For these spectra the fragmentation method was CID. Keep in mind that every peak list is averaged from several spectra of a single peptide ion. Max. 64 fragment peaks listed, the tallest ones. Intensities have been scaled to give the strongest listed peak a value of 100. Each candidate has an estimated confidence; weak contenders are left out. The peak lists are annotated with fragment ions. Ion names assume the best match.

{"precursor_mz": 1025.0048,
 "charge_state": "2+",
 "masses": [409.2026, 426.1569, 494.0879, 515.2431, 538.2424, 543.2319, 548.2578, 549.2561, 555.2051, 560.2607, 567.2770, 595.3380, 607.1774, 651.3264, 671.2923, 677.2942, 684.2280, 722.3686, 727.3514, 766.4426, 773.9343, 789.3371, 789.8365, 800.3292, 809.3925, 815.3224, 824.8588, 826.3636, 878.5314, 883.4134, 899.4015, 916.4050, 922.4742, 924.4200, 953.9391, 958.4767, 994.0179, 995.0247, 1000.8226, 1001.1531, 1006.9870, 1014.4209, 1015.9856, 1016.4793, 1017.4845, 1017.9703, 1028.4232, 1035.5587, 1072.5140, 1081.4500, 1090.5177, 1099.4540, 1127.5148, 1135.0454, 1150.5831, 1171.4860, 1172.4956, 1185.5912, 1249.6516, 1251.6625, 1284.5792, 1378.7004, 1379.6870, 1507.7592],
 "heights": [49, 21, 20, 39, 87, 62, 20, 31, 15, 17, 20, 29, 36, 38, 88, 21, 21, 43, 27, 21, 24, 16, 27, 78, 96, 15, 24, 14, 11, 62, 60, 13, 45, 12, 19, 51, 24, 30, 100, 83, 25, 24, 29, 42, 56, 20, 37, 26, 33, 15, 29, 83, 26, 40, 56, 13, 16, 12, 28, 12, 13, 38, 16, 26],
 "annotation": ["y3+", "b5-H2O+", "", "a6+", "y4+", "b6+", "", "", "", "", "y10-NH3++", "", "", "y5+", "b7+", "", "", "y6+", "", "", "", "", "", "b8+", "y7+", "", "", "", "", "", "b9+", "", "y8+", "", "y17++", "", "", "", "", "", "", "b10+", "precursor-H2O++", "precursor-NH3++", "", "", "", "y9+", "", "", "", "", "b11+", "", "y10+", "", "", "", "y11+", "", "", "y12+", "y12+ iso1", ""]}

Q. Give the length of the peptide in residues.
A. Number of residues: 19.

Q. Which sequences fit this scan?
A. AAGEDVQEVDIISAIEFDK (0.99)

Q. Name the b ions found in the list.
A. b6, b7, b8, b9, b10 and b11.